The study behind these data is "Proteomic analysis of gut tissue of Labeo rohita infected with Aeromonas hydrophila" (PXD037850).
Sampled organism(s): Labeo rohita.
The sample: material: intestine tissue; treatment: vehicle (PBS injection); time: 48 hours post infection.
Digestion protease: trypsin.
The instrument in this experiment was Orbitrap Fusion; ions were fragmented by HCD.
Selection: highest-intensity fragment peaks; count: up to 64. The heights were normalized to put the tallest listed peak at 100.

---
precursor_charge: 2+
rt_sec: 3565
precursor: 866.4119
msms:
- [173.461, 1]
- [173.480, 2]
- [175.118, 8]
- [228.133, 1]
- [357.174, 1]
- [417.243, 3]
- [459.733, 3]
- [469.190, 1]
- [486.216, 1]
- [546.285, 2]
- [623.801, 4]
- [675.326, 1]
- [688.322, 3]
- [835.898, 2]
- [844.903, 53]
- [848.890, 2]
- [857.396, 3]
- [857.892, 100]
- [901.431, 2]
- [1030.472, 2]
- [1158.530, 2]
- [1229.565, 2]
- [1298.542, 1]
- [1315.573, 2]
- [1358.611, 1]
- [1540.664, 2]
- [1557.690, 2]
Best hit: (carb)-ALEEAQESREELER, high, 85%
Elemental formula: C69H114N22O30
Monoisotopic mass: 1730.8071 Da
Intensity explained: 70%
Cleavages seen: 8 of 13
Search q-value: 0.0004
Source protein: Myosin-11-like isoform X1 (ROHU_015601, A0A498NNZ3)
Residues: 1367-1380
Taxon: Labeo rohita
Fragment matches: 175.118: y1 | 417.243: y3 | 546.285: y4 | 675.326: y5 | 459.733: y7^2 | 623.801: y10^2 | 688.322: y11^2 | 228.133: b2 | 357.174: b3 | 486.216: b4 | 1315.573: b11 | 1557.690: b13 | 901.431: y7-NH3 | 1030.472: y8-NH3 | 1158.530: y9-NH3 | 1229.565: y10-NH3 | 1358.611: y11-NH3 | 1298.542: b11-NH3 | 1540.664: b13-NH3 | 857.396: prec-H2O^2 | 857.892: prec-NH3^2